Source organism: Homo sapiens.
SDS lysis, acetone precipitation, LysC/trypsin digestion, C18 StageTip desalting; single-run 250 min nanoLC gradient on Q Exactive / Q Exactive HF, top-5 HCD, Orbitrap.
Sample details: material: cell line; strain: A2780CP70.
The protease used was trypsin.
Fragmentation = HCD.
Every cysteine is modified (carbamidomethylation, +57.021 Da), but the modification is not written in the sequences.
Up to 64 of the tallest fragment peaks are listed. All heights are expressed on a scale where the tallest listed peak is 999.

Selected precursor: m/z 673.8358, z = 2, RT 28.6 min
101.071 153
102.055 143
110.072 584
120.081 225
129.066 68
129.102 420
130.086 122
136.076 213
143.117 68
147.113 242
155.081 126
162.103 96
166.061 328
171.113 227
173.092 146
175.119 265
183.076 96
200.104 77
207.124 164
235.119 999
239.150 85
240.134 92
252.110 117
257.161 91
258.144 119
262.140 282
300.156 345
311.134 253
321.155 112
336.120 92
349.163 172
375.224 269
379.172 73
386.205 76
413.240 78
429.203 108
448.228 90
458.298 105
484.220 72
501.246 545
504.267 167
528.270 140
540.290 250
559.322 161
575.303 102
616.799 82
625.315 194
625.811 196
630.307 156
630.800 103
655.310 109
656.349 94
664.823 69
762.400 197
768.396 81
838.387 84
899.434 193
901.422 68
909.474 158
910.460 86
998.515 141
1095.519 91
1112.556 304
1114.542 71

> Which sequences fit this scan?
PHNVMIDHQQK
Probability correct: 99%

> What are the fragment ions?
Q immonium = 101.071 | H immonium = 110.072 | y1-H2O = 129.102 | y1-NH3 = 130.086 | y1 = 147.113 | a2 = 207.124 | b2 = 235.119 | y2-H2O = 257.161 | y2-NH3 = 258.144 | b3 = 349.163 | y3-NH3 = 386.205 | b4 = 448.228 | y4 = 540.290 | y10-NH3^2 = 616.799 | y10^2 = 625.315 | y10^2 13C = 625.811 | y5 = 655.310 | precursor-H2O^2 = 664.823 | y6 = 768.396 | y7 = 899.434 | y8 = 998.515 | y9-NH3 = 1095.519 | y9 = 1112.556